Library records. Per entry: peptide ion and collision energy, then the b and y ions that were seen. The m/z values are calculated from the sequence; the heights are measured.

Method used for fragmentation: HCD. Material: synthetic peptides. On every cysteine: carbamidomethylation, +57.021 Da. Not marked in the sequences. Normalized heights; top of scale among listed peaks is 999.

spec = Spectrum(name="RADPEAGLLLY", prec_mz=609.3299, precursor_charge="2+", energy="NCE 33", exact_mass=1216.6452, peak_list=[(182.081, 176, "y1"), (228.146, 8, "b2"), (285.138, 5, "b5^2"), (295.165, 235, "y2"), (320.656, 46, "b6^2"), (343.172, 229, "b3"), (349.167, 133, "b7^2"), (405.709, 68, "b8^2"), (408.249, 6, "y3"), (462.251, 20, "b9^2"), (518.793, 5, "b10^2"), (569.268, 48, "b5"), (640.305, 34, "b6"), (697.326, 537, "b7"), (810.410, 949, "b8"), (923.495, 999, "b9"), (1036.579, 146, "b10")])

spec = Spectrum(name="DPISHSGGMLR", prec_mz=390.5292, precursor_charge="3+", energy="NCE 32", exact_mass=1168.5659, peak_list=[(144.605, 5, "y2^2"), (175.119, 191, "y1"), (210.125, 21, "y3^2"), (213.087, 107, "b2"), (238.636, 10, "y4^2"), (267.147, 7, "y5^2"), (275.635, 9, "b5^2"), (288.203, 195, "y2"), (310.663, 15, "y6^2"), (326.171, 12, "b3"), (379.192, 469, "y7^2"), (413.203, 19, "b4"), (419.243, 66, "y3"), (422.708, 390, "y8^2"), (476.265, 214, "y4"), (479.250, 174, "y9^2"), (527.777, 27, "y10^2"), (533.286, 589, "y5"), (550.262, 6, "b5"), (620.318, 999, "y6"), (757.377, 121, "y7"), (844.409, 117, "y8"), (957.493, 9, "y9")])

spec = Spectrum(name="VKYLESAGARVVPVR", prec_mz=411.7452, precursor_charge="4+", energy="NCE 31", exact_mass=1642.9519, peak_list=[(175.119, 229, "y1"), (186.124, 26, "y3^2"), (228.171, 42, "b2"), (274.187, 20, "y2"), (317.184, 17, "b5^2"), (360.700, 7, "b6^2"), (363.243, 14, "y6^2"), (371.240, 199, "y3"), (391.234, 57, "b3"), (398.761, 39, "y7^2"), (427.272, 902, "y8^2"), (460.248, 11, "b9^2"), (462.791, 530, "y9^2"), (470.309, 44, "y4"), (504.318, 40, "b4"), (506.307, 999, "y10^2"), (515.635, 66, "y14^3"), (538.298, 116, "b10^2"), (569.377, 50, "y5"), (570.828, 189, "y11^2"), (587.833, 8, "b11^2"), (627.370, 141, "y12^2"), (633.361, 20, "b5"), (708.902, 112, "y13^2"), (720.393, 18, "b6")])

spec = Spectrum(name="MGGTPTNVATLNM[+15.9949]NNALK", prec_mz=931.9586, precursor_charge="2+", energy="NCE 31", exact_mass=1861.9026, peak_list=[(147.113, 123, "y1"), (189.069, 119, "b2"), (246.091, 172, "b3"), (260.197, 113, "y2"), (331.234, 85, "y3"), (347.138, 196, "b4"), (445.277, 81, "y4"), (545.239, 19, "b6"), (553.287, 20, "y10^2"), (559.320, 116, "y5"), (659.282, 56, "b7"), (706.355, 112, "y6"), (758.350, 162, "b8"), (758.893, 385, "y14^2"), (820.398, 449, "y7"), (829.387, 64, "b9"), (933.482, 263, "y8"), (1034.530, 528, "y9"), (1105.567, 999, "y10"), (1204.635, 191, "y11"), (1318.678, 145, "y12"), (1419.726, 67, "y13"), (1516.779, 174, "y14")])

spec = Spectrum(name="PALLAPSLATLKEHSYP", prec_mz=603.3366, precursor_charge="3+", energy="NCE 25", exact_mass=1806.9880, peak_list=[(116.071, 946, "y1"), (169.097, 999, "b2"), (279.134, 410, "y2"), (282.181, 847, "b3"), (395.265, 435, "b4"), (466.302, 647, "b5"), (671.854, 823, "y12^2"), (707.372, 759, "y13^2"), (721.922, 107, "b14^2"), (763.914, 524, "y14^2"), (765.438, 305, "b15^2"), (820.456, 597, "y15^2"), (834.508, 68, "b9"), (846.970, 346, "b16^2"), (855.975, 324, "y16^2"), (873.446, 87, "y7"), (935.556, 67, "b10"), (974.494, 230, "y8"), (1045.531, 95, "y9"), (1342.700, 137, "y12")])

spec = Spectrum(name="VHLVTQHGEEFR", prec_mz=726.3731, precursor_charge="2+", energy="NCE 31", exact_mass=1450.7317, peak_list=[(175.119, 69, "y1"), (237.135, 999, "b2"), (322.187, 176, "y2"), (350.219, 768, "b3"), (449.287, 96, "b4"), (451.230, 67, "y3"), (502.233, 57, "y8^2"), (550.335, 41, "b5"), (551.767, 34, "y9^2"), (608.309, 167, "y10^2"), (637.294, 164, "y5"), (676.839, 346, "y11^2"), (678.393, 41, "b6"), (774.353, 284, "y6"), (815.452, 32, "b7"), (902.411, 158, "y7"), (1003.459, 606, "y8"), (1102.528, 594, "y9"), (1215.612, 615, "y10")])

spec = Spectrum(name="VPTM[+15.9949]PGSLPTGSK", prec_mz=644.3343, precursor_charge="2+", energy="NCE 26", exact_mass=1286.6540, peak_list=[(147.113, 22, "y1"), (197.128, 77, "b2"), (234.145, 19, "y2"), (291.166, 34, "y3"), (298.176, 63, "b3"), (392.214, 12, "y4"), (422.232, 46, "y9^2"), (445.212, 241, "b4"), (489.267, 141, "y5"), (495.750, 85, "y10^2"), (542.264, 8, "b5"), (546.274, 61, "y11^2"), (594.800, 999, "y12^2"), (599.286, 6, "b6"), (602.351, 20, "y6"), (686.318, 9, "b7"), (689.383, 18, "y7"), (746.404, 30, "y8"), (799.402, 57, "b8"), (843.457, 694, "y9"), (896.455, 3, "b9"), (990.492, 58, "y10"), (997.502, 9, "b10"), (1054.524, 11, "b11"), (1091.540, 136, "y11"), (1141.556, 11, "b12"), (1188.593, 19, "y12")])

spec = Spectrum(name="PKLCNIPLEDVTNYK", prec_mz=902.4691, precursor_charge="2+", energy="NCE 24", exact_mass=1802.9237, peak_list=[(147.113, 123, "y1"), (226.155, 140, "b2"), (310.176, 92, "y2"), (339.239, 119, "b3"), (525.267, 82, "y4"), (613.313, 91, "b5"), (624.335, 198, "y5"), (726.397, 722, "b6"), (829.416, 114, "b14^2"), (853.943, 159, "y14^2"), (868.405, 102, "y7"), (1078.542, 999, "y9"), (1191.626, 79, "y10"), (1465.699, 157, "y12"), (1578.783, 110, "y13")])

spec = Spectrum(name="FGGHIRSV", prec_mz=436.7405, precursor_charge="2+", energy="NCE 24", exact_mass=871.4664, peak_list=[(118.086, 81, "y1"), (205.097, 122, "b2"), (205.118, 69, "y2"), (262.119, 58, "b3"), (306.185, 371, "y5^2"), (334.696, 689, "y6^2"), (361.219, 295, "y3"), (363.206, 999, "y7^2"), (378.201, 119, "b7^2"), (399.178, 209, "b4"), (474.303, 462, "y4"), (512.262, 125, "b5"), (611.362, 142, "y5"), (668.384, 310, "y6"), (725.405, 423, "y7")])

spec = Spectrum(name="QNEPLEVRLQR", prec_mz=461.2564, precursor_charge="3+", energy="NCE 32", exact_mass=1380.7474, peak_list=[(175.119, 92, "y1"), (243.109, 21, "b2"), (286.685, 18, "y4^2"), (303.178, 14, "y2"), (336.219, 397, "y5^2"), (372.151, 11, "b3"), (400.741, 193, "y6^2"), (416.262, 36, "y3"), (457.283, 339, "y7^2"), (505.809, 999, "y8^2"), (570.330, 208, "y9^2"), (572.363, 3, "y4"), (604.325, 12, "b10^2"), (627.352, 140, "y10^2"), (671.431, 7, "y5"), (800.474, 3, "y6"), (1010.611, 2, "y8"), (1079.584, 2, "b9")])